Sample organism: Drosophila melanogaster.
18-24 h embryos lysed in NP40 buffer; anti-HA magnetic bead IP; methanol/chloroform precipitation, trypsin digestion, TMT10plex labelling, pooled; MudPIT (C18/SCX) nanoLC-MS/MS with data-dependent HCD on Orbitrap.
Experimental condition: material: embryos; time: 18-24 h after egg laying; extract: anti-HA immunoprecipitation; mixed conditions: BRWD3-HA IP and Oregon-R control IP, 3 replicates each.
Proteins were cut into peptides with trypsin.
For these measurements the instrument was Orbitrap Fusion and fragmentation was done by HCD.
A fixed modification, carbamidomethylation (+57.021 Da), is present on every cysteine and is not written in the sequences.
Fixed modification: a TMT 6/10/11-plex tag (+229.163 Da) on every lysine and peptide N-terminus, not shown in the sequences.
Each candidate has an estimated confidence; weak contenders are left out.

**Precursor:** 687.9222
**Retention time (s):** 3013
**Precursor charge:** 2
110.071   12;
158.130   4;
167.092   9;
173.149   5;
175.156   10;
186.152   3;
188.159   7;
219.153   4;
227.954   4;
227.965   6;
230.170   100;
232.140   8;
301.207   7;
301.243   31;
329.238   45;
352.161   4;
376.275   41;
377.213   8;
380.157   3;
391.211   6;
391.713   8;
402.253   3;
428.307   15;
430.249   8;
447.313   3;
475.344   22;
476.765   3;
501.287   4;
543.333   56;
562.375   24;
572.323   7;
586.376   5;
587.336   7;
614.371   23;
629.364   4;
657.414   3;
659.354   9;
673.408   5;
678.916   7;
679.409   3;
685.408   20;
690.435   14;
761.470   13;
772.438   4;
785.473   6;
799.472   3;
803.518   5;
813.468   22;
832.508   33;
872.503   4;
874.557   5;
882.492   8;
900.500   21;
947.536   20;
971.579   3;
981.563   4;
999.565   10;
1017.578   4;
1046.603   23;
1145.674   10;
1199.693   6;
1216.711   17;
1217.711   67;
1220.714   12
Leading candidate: AEAASLQVK
Reliability: confident, 99%
Formula: C55[13C]8H109N13[15N]2O18
Theoretical neutral mass: 1373.8284 Da
Mass error: +1.0 ppm
Matched intensity: 32%
Backbone bonds with an ion: 8 of 8
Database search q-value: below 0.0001
Taxon: Drosophila melanogaster
Observed mass: 1373.830 Da
Order not shown by the fragments: none
Labelled peaks: [(376.275, "y1"), (475.344, "y2"), (803.518, "y5"), (874.557, "y6"), (301.207, "b1"), (430.249, "b2"), (501.287, "b3"), (572.323, "b4"), (659.354, "b5"), (772.438, "b6"), (900.500, "b7"), (999.565, "b8"), (586.376, "y3-NH3"), (882.492, "b7-H2O"), (981.563, "b8-H2O"), (402.253, "a2"), (872.503, "a7"), (678.916, "precursor-H2O^2"), (679.409, "precursor-NH3^2"), (230.170, "intact tag")]